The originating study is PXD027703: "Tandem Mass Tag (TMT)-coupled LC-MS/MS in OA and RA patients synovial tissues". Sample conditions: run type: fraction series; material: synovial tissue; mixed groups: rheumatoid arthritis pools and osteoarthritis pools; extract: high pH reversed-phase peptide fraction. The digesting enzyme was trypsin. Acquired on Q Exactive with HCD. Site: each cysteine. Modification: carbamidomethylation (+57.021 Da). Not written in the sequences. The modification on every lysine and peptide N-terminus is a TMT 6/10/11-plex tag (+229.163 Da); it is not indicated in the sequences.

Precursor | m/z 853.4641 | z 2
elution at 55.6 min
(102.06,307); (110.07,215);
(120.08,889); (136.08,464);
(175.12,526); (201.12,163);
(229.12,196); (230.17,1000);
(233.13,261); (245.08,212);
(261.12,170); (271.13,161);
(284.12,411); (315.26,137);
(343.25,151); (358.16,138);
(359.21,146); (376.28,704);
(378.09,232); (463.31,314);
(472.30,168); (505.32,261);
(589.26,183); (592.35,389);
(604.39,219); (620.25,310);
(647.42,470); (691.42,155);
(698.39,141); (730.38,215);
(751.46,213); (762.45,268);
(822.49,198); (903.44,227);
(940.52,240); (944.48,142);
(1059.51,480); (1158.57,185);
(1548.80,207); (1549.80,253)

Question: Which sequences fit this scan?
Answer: LEEEVDDVFLIR
Match confidence: almost certain, 99%
Alternative assignments: none found

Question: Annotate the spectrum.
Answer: 175.12 (y1) | 647.42 (y5) | 762.45 (y6) | 343.25 (b1) | 472.30 (b2) | 730.38 (b4) | 944.48 (b6) | 1059.51 (b7) | 1158.57 (b8) | 315.26 (a1) | 358.16 (EEV internal) | 102.06 (imm E) | 120.08 (imm F) | 230.17 (intact tag)

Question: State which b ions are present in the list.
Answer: b1, b2, b4, b6, b7 and b8.

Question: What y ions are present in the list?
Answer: y1, y5 and y6.

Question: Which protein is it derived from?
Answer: G-rich sequence factor 1 (GRSF1, Q12849), residues 142 to 153.

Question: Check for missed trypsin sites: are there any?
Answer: No, none.